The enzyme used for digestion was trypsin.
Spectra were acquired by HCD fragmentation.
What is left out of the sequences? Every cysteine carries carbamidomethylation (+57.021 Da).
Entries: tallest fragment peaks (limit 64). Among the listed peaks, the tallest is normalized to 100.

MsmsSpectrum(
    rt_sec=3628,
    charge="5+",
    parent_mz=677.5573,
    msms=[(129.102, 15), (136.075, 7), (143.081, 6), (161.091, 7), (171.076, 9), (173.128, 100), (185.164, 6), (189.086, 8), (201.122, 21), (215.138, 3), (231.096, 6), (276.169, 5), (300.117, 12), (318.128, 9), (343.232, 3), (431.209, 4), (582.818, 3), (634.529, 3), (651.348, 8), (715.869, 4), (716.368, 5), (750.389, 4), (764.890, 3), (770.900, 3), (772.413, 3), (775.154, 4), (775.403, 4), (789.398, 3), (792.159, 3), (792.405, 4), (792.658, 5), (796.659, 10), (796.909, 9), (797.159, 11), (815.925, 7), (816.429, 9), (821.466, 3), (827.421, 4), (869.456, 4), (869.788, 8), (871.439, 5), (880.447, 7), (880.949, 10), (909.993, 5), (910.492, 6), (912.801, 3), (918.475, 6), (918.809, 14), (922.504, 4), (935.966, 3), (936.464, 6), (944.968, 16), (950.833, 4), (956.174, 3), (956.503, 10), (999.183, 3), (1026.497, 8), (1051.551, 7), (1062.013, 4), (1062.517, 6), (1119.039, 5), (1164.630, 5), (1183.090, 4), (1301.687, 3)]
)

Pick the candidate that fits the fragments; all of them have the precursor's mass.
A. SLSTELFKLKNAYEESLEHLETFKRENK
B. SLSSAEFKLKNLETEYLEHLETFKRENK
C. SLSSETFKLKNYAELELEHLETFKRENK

The answer is A.

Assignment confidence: 0.99
Annotated peaks:
821.47	y6
922.50	y7 +T
1051.55	y8 +E
1164.63	y9 +L
582.82	y9 2+
1301.69	y10 +H
651.35	y10 2+
715.87	y11 2+ +E
772.41	y12 2+ +L
815.93	y13 2+ +S
880.45	y14 2+ +E
944.97	y15 2+ +E
1026.50	y16 2+ +Y
1062.01	y17 2+ +A
1119.04	y18 2+ +N
1183.09	y19 2+ +K
869.46	y21 3+ +KL
918.48	y22 3+ +F
956.17	y23 3+ +L
999.18	y24 3+ +E
201.12	b2 +SL
129.10	y1-H2O
871.44	y14-H2O 2+
935.97	y15-H2O 2+
936.46	y15-NH3 2+
173.13	a2
161.09	internal ST-CO
171.08	internal ST-H2O
189.09	internal ST
231.10	internal TE
276.17	internal FK
300.12	internal STE-H2O
318.13	internal STE
431.21	internal LSTE
136.08	imm. Y
716.37	y11 2+ iso1
816.43	y13 2+ iso1
869.79	y21 3+ iso1
880.95	y14 2+ iso1
918.81	y22 3+ iso1
1062.52	y17 2+ iso1